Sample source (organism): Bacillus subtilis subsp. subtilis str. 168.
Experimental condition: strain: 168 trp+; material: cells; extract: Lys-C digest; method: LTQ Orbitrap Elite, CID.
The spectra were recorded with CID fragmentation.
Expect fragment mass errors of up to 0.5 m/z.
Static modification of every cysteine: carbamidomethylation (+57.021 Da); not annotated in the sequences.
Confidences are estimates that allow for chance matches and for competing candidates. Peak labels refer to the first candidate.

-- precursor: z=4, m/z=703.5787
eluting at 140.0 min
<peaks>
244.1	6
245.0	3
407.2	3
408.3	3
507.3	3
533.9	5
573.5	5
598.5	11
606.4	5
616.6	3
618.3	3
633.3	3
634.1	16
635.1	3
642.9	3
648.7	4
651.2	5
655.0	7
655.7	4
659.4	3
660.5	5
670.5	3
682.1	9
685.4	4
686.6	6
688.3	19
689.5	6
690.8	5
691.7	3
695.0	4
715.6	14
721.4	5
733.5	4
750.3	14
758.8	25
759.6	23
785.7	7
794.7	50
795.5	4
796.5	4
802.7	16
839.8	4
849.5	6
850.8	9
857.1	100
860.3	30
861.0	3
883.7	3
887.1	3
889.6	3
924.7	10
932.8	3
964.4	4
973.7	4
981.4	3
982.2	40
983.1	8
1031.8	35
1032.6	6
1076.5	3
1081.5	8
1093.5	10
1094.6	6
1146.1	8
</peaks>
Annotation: 244.1 is b2 | 407.2 is b3 | 507.3 is y5-18 | 598.5 is y11(2+) | 633.3 is b5-18 | 634.1 is y12(2+) | 651.2 is b5 | 688.3 is y19(3+) | 715.6 is y13(2+) | 750.3 is b6 | 758.8 is y14(2+) | 794.7 is y15(2+) | 802.7 is y22(3+) | 850.8 is y16-18(2+) or y23-18(3+) | 857.1 is y23(3+) | 860.3 is y16(2+) | 924.7 is y17(2+) | 964.4 is b8 | 982.2 is y18(2+) | 1031.8 is y19(2+) | 1076.5 is b9-17 | 1093.5 is b9 | 1094.6 is b9 M+1
Ranked matches: {"DQYDEVVDEMASYAESLRQGAGLHK": "99%"}
PTMs: none
Chemical formula: C119H183N33O44S
Theoretical neutral mass: 2810.2817 Da
Matched intensity: 68%
Species: Bacillus subtilis
Measured neutral mass: 2810.286 Da
Residues the ladder does not order: D1-Q2, D4-E5, E15-K25